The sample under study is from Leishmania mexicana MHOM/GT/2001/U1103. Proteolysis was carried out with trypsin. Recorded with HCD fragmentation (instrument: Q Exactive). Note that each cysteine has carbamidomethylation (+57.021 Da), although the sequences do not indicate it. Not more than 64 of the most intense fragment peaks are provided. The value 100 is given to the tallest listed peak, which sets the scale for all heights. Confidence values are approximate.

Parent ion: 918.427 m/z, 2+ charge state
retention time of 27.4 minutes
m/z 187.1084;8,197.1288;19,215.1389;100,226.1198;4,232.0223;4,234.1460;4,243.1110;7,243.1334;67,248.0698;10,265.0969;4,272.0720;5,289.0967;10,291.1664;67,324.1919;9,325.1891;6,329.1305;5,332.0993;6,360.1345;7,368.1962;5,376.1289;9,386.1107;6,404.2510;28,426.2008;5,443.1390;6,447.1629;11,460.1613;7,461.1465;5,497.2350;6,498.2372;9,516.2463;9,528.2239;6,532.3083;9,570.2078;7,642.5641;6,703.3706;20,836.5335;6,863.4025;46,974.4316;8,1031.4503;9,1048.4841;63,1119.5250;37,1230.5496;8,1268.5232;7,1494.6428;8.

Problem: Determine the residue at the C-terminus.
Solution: The residue is lysine (K).

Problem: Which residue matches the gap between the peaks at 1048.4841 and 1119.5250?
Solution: It works out to 71.0409, which fits alanine (A) (residue mass 71.0371).

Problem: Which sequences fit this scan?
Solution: EIVSCQAGQCGNQIGSK
Conf.: 0.99

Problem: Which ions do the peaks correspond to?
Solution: 234.1460 is y2 | 291.1664 is y3 | 404.2510 is y4 | 532.3083 is y5 | 703.3706 is y7 | 863.4025 is y8 | 1048.4841 is y10 | 1119.5250 is y11 | 1494.6428 is y14 | 243.1334 is b2 | 974.4316 is y9-NH3 | 1031.4503 is y10-NH3 | 1230.5496 is y12-NH3 | 324.1919 is b3-H2O | 215.1389 is a2 | 187.1084 is internal VS | 243.1110 is internal NQ | 248.0698 is internal SC | 289.0967 is internal CQ | 360.1345 is internal CQA | 376.1289 is internal SCQ | 447.1629 is internal SCQA | 460.1613 is internal QCGN

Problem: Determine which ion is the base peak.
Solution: That's a2 at m/z 215.1389, in other words the first 2 residues (EI), charge 1+, minus CO.

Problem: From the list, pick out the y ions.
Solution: y2, y3, y4, y5, y7, y8, y10, y11 and y14.

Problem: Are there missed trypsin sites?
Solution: There are none.

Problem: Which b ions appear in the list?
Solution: b2.